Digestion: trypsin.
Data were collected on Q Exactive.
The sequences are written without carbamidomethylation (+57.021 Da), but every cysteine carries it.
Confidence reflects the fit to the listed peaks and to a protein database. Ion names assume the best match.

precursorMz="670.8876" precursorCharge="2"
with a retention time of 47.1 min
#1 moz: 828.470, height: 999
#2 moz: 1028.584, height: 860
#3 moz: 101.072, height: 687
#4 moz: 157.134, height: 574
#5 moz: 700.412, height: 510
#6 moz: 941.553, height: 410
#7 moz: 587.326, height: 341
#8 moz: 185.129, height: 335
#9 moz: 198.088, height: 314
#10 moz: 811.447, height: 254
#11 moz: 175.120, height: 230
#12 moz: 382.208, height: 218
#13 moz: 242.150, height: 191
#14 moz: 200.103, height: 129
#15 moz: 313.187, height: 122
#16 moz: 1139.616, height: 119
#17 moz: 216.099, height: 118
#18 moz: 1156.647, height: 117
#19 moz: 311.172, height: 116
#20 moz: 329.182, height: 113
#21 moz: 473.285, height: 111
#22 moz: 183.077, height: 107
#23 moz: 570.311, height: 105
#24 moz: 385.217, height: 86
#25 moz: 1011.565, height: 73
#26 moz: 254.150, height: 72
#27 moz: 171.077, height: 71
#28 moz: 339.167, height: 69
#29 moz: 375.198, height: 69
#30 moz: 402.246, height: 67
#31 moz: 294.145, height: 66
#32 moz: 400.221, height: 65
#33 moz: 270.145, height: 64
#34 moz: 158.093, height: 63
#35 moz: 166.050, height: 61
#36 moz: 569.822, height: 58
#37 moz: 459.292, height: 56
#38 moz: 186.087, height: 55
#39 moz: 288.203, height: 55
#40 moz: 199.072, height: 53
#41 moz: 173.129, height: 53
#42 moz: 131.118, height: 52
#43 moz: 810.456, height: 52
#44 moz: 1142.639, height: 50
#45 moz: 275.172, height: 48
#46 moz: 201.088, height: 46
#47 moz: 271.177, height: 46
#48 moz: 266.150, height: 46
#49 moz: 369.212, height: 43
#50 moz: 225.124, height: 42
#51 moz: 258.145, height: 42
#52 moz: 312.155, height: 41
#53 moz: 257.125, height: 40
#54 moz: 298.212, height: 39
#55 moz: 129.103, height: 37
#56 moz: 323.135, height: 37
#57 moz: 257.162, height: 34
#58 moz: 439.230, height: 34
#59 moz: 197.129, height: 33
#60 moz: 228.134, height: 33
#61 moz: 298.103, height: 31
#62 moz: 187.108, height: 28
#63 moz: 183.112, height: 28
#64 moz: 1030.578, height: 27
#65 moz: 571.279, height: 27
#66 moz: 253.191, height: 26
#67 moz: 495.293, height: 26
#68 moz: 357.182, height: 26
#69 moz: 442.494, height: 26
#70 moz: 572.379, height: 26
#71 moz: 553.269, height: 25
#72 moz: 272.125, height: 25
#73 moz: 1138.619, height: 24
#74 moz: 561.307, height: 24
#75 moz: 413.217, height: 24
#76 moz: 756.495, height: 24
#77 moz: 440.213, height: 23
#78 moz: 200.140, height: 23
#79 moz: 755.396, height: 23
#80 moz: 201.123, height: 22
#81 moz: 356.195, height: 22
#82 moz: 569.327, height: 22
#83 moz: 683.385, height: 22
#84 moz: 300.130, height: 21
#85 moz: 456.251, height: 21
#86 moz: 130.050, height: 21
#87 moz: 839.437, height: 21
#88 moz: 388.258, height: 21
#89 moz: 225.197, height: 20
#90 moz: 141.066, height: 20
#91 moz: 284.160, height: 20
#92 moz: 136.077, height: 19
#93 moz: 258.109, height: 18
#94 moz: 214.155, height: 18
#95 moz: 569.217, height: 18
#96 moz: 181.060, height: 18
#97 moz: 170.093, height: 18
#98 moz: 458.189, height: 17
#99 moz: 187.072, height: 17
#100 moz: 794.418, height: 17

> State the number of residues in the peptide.
Residue count: 12.

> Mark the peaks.
y7 (828.47), y9 (1028.58), imm. Q (101.07), a2 (157.13), y6 (700.41), y8 (941.55), y5 (587.33), b2 (185.13), internal-QS-H2O (198.09), y7-NH3 (811.45), y1 (175.12), b4-H2O (382.21), internal-LQ (242.15), b3 (313.19), y10-NH3 (1139.62), internal-QS (216.10), y10 (1156.65), internal-LQS-H2O (311.17), internal-LQS (329.18), y4 (473.29), y10-NH3++ (570.31), y3-NH3 (385.22), y9-NH3 (1011.57), y3 (402.25), b4 (400.22), y1-NH3 (158.09), y10-H2O++ (569.82), internal-NA (186.09), y2 (288.20), internal-SI-CO (173.13), y2-NH3 (271.18), internal-LN (228.13), internal-SI-H2O (183.11), b5-H2O (495.29), internal-LNAN (413.22), internal-LN-CO (200.14), internal-SI (201.12), internal-QLN (356.20), y6-NH3 (683.39), internal-NAN (300.13), y4-NH3 (456.25), internal-LQ-CO (214.16)

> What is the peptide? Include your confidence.
ALQSIQLNANIR
Estimated confidence: very strong
Also possible: nothing close